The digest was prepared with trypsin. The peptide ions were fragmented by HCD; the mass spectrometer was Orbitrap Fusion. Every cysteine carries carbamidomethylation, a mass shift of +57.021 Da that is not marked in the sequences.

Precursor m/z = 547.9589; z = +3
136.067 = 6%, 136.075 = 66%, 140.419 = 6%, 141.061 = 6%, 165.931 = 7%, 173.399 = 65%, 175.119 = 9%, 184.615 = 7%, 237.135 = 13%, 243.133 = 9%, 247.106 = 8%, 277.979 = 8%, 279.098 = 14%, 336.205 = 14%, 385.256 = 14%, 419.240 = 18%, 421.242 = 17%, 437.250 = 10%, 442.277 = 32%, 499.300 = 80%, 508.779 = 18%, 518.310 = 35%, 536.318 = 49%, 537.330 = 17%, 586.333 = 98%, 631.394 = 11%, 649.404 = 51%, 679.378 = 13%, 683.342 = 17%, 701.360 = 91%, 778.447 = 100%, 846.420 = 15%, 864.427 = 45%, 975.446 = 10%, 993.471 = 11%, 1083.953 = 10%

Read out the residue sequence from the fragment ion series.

Precursor neutral mass is 1640.855 Da (m/z 547.9589, charge state 3+).

Here is the y series, read from the C-terminus and starting from water plus a proton (19.018):
y1 175.119: +156.101 = R
y3 385.256: +210.137 = a gap consistent with L/I + P
y4 442.277: +57.021 = G
y5 499.300: +57.023 = G
y6 586.333: +87.033 = S
y7 701.360: +115.027 = D
y8 864.427: +163.067 = Y
y9 993.471: +129.044 = E
The whole peptide (MH+) lies 648.39 above the last y ion, matching a stretch that the mass alone does not identify

b ions in order from the N-terminus, measured from a proton (1.007):
b2 237.135: +236.128 = a gap consistent with H + V
b3 336.205: +99.070 = V
b4 437.250: +101.045 = T
b5 536.318: +99.068 = V
b6 649.404: +113.086 = L/I
b7 778.447: +129.043 = E

Partial sequence: [236.128]VTVLEYDSGG[210.137]R. Leu and Ile weigh the same, so both are written L.

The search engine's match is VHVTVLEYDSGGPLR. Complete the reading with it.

Gap 236.128 -> VH (236.127)
Gap 210.137 -> PL (210.137)
Its calculated mass is 1640.852 Da, and the precursor gives 1640.855.

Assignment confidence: almost certain
Fragment matches:
175.12: y1+
385.26: y3+
442.28: y4+
499.30: y5+
586.33: y6+
701.36: y7+
864.43: y8+
993.47: y9+
237.14: b2+
336.21: b3+
437.25: b4+
536.32: b5+
649.40: b6+
778.45: b7+
184.62: y3-NH3++
683.34: y7-H2O+
846.42: y8-H2O+
975.45: y9-H2O+
419.24: b4-H2O+
518.31: b5-H2O+
631.39: b6-H2O+
243.13: LE internal
279.10: YD internal
136.08: imm Y